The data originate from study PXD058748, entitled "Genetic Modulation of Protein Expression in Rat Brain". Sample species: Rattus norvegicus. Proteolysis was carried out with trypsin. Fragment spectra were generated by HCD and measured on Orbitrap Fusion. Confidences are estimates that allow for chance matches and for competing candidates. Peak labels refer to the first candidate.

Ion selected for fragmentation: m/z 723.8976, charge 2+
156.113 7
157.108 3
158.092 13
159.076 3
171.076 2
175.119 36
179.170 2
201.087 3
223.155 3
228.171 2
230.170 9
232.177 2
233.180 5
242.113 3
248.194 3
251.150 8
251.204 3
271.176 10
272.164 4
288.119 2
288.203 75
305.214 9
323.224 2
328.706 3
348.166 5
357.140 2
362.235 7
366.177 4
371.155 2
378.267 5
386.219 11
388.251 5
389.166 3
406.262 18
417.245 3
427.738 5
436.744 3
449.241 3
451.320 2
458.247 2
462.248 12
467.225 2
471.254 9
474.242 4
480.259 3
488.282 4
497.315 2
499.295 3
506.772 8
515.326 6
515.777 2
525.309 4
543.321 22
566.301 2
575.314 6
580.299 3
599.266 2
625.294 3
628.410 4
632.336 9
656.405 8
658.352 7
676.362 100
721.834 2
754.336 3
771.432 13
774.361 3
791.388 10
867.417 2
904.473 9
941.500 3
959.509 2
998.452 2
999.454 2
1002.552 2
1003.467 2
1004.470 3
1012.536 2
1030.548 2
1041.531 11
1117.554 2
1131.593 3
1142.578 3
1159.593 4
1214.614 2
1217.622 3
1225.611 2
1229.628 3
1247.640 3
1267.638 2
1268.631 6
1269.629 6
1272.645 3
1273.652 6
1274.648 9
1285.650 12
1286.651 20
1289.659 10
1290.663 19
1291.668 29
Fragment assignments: 175.119 -> y1 +R, 288.203 -> y2 +L, 417.245 -> y3 +E, 488.282 -> y4 +A, 575.314 -> y5 +S, 676.362 -> y6 +T, 791.388 -> y7 +D, 904.473 -> y8 +L, 1041.531 -> y9 +H, 406.262 -> b1 +(+304.21)-T, 543.321 -> b2 +H, 656.405 -> b3 +L, 771.432 -> b4 +D, 436.744 -> b5^2+ +T, 959.509 -> b6 +S, 480.259 -> b6^2+, 1030.548 -> b7 +A, 515.777 -> b7^2+, 1159.593 -> b8 +E, 580.299 -> b8^2+, 157.108 -> y1-18, 158.092 -> y1-17, 271.176 -> y2-17, 471.254 -> y4-17, 658.352 -> y6-18, 774.361 -> y7-17, 525.309 -> b2-18, 427.738 -> b5-18^2+, 941.500 -> b6-18, 1012.536 -> b7-18, 506.772 -> b7-18^2+, 378.267 -> a1, 515.326 -> a2, 628.410 -> a3, 1002.552 -> a7, 1131.593 -> a8, 159.076 -> int SA, 201.087 -> int AE, 223.155 -> int HL-28, 251.150 -> int HL, 288.119 -> int SAE, 366.177 -> int HLD, 389.166 -> int TSAE, 467.225 -> int HLDT, 305.214 -> whole tag
Hits:
1. (+304.21)-THLDTSAELR (confidence 99%)
Mods: a TMTpro tag on the N-terminus
Intensity explained: 63%
Bond coverage: 9 of 9
Residues whose order the peaks leave open: none